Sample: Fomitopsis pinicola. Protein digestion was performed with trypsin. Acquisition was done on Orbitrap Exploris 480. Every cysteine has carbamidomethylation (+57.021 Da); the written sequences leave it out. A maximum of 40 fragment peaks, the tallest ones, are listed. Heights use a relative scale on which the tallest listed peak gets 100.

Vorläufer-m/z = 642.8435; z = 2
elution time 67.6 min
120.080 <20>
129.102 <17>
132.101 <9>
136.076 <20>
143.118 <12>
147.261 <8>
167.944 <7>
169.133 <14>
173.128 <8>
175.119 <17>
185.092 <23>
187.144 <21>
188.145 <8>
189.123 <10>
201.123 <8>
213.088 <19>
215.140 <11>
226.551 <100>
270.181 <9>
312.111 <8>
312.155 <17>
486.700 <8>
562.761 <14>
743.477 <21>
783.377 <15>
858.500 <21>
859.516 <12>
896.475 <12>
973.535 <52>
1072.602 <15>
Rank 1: DPVDDVAIATIR
Chance of being right: 90%
Molecular formula: C55H93N15O20
Share of listed intensity explained: 34%
From protein: Transketolase (FOMPIDRAFT_1056926, S8EL82)
Measured neutral mass: 1283.672 Da
Residues the ladder does not order: D1-P2, V6-I11
Marked peaks: 175.12 (y1), 185.09 (a2), 213.09 (b2), 312.16 (b3), 743.48 (y7), 858.50 (y8), 973.54 (y9), 1072.60 (y10)